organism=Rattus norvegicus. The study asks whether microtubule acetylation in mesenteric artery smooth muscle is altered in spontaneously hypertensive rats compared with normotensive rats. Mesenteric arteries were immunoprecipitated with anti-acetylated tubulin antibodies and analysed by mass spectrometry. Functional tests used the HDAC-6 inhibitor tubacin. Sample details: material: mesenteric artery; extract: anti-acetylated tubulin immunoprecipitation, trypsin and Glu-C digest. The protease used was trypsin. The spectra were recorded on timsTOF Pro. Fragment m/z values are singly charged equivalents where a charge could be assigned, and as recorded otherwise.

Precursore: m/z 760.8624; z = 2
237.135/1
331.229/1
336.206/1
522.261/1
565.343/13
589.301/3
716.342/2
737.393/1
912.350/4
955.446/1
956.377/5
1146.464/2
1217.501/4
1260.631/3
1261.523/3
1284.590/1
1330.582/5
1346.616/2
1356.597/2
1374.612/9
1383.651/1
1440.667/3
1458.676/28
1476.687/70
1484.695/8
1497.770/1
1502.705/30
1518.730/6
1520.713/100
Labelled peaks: 331.229 [y3 +ALK]; 565.343 [y5 +PH]; 1284.590 [y12]; 1383.651 [y13 +V]; 237.135 [b2 +HV]; 336.206 [b3 +V]; 522.261 [b5 +DA]; 956.377 [b9]; 1261.523 [b12 +PHA]; 1374.612 [b13 +L]; 1356.597 [b13-H2O]; 1346.616 [a13]; 1520.713 [precursor]
Top hit: HVVDATHGDPHALK + an aluminium ion in place of three protons (+23.958 Da) (site open), probability 40%